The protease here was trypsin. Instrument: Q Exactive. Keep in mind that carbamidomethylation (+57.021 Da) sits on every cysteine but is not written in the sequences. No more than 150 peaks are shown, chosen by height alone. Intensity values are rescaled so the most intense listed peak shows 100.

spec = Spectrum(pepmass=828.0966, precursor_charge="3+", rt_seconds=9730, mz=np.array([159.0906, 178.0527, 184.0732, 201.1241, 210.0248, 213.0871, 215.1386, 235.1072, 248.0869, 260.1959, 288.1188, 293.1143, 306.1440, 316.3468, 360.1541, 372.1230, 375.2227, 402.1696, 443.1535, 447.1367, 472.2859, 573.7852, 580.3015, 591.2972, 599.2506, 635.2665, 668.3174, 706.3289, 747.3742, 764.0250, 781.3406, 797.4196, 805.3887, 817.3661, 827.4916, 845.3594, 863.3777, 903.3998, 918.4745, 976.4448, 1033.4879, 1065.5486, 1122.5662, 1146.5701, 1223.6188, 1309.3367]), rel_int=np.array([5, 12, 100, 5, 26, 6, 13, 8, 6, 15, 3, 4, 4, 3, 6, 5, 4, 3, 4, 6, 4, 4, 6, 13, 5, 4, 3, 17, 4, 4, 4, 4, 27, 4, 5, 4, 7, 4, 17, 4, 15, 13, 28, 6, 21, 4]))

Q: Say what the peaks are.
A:
260.20 y(2) +LK
375.22 y(3) +D
591.30 y(5) +TD
706.33 y(6) +D
805.39 y(7) +V
918.47 y(8) +I
1065.55 y(9) +F
1122.57 y(10) +G
1223.62 y(11) +T
288.12 b(3) +DAT
635.27 b(6) +M(ox)SI
863.38 b(8) +LD
1033.49 b(10) +IG
1146.57 b(11) +L
845.36 b(8)-18
201.12 internal-SI
215.14 internal-LT
306.14 internal-TGF
447.14 internal-DTDD

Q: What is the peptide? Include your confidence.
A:
#1 DATM(ox)SILDIGLLTGFIVDTDDLK 0.99

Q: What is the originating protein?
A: Complement C3 (LOC106595495, A0A1S3QRL5), residues 1397 to 1419 (other genes whose proteins hold it: 2).

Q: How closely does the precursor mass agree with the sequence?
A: The calculated m/z is 828.0926, so the error is +4.8 ppm.